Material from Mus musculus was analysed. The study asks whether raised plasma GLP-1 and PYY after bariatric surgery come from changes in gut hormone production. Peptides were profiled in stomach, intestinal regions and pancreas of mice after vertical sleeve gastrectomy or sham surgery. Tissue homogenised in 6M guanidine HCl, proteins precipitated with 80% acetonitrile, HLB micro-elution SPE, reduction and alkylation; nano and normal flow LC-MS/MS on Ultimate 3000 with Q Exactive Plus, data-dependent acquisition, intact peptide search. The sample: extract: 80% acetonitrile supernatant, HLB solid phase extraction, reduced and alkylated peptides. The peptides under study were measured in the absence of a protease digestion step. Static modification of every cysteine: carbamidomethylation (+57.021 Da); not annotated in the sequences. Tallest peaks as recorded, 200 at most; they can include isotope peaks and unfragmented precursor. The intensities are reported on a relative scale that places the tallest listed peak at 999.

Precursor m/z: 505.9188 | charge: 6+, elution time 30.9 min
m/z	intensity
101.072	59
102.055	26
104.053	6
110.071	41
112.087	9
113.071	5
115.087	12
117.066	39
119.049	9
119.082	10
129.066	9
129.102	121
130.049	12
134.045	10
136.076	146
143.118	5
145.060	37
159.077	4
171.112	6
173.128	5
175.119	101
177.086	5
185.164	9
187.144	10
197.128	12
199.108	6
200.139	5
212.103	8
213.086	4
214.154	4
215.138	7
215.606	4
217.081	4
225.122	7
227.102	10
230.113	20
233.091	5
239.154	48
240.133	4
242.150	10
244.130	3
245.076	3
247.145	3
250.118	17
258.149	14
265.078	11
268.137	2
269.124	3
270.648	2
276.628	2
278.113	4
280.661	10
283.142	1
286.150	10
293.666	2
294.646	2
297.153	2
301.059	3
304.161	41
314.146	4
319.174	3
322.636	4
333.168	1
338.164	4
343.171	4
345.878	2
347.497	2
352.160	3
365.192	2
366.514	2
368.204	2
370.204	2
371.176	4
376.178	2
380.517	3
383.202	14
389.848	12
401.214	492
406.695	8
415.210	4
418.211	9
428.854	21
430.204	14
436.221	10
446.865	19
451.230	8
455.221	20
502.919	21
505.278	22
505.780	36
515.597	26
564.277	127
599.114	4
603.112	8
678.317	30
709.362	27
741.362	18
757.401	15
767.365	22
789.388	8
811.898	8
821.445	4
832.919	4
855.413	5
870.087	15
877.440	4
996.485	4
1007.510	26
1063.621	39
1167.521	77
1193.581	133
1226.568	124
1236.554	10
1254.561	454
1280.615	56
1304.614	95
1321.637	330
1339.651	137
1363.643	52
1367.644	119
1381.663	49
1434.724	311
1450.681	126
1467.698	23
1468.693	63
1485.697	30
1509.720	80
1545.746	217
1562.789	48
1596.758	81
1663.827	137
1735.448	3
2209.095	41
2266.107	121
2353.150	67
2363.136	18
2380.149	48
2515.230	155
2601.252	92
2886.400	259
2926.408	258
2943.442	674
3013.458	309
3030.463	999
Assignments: 3030.463 (prec) | 2943.442 (y23) | 401.214 (y3) | 1254.561 (b10) | 1321.637 (y10) | 1434.724 (y11) | 2886.400 (y22) | 2926.408 (y23-17) | 1545.746 (y12-17) | 136.076 (imm Y) | 1663.827 (y13) | 1339.651 (a11) | 1193.581 (y9) | 564.277 (y4) | 1450.681 (b12-18) | 1226.568 (a10) | 1367.644 (b11) | 175.119 (y1) | 1304.614 (y10-17) | 2601.252 (y20) | 1596.758 (b13) | 2353.150 (b19) | 1468.693 (b12) | 101.072 (imm Q) | 1562.789 (y12) | 304.161 (y2) | 110.071 (imm H) | 117.066 (a2) | 145.060 (b2) | 678.317 (y5) | 102.055 (imm E) | 502.919 (prec-18^6) | 230.113 (int TQ) | 250.118 (int NY-28) | 430.204 (b4) | 383.202 (y3-18) | 197.128 (int IT-18) | 1236.554 (b10-18) | 286.150 (y2-18) | 242.150 (int QL) | 187.144 (int IT-28) | 227.102 (int PE) | 112.087 (imm R-17) | 789.388 (y6-17) | 212.103 (int TQ-18) | 215.138 (int IT) | 199.108 (int PE-28) | 855.413 (b14^2) | 200.139 (int AK) | 214.154 (int QL-28) | 996.485 (b8) | 278.113 (int NY) | 343.171 (int GER) | 215.606 (b4^2) | 352.160 (b6^2)
Top candidate: SGERLCHREEITQLQCRAKNYPER
Estimated confidence: 99%
Molecular formula: C124H204N44O41S2
Calculated monoisotopic mass: 3029.4672 Da
Error: +0.6 ppm
Observed mass: 3029.469 Da
Residues whose order the peaks leave open: E3-R4, L5-C6, H7-R8, C16-K19